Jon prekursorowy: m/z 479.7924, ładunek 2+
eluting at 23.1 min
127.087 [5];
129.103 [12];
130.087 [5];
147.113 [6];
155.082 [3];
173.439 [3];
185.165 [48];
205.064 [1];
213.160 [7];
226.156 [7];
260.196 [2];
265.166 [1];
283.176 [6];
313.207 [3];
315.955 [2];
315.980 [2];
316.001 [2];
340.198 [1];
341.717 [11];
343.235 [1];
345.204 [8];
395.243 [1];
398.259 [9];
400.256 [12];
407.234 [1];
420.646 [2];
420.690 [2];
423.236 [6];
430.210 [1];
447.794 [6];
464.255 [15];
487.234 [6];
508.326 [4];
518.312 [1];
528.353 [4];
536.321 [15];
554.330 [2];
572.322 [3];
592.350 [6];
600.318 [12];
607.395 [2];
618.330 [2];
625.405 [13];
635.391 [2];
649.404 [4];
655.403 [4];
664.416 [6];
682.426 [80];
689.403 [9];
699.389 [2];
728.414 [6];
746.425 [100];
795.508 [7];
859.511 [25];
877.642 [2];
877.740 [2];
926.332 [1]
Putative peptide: VIGPKGM[Oxidation]LK
Conf.: firm
Precursor error: +2.2 ppm | Share of listed intensity explained: 78% | Bonds covered: 8 of 8 | Protein match: Multidrug resistance-associated protein 1 (ABCC1, P33527) | Protein's organism: Homo sapiens | Observed mass: 957.570 Da | Order not shown by the fragments: none
Explained peaks: 147.113 y1 +K | 260.196 y2 +L | 407.234 y3 +M[Oxidation] | 464.255 y4 +G | 592.350 y5 +K | 689.403 y6 +P | 345.204 y6²⁺ | 746.425 y7 +G | 859.511 y8 +I | 213.160 b2 +VI | 699.389 b7 | 129.103 y1-H2O | 130.087 y1-NH3 | 343.235 y3-CH4SO | 400.256 y4-CH4SO | 528.353 y5-CH4SO | 625.405 y6-CH4SO | 313.207 y6-CH4SO²⁺ | 682.426 y7-CH4SO | 795.508 y8-CH4SO | 635.391 b7-CH4SO | 185.165 a2 | 447.794 prec-CH4SO²⁺ | 127.087 internal-GP-CO | 155.082 internal-GP | 205.064 internal-GM[Oxidation] | 226.156 internal-PK | 283.176 internal-GPK | 340.198 internal-GPKG | 430.210 internal-PKGM[Oxidation]

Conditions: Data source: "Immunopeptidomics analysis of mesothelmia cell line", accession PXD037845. The sample derives from Homo sapiens. No enzymatic digestion preceded the measurement of these peptides. The spectra were recorded on Orbitrap Fusion.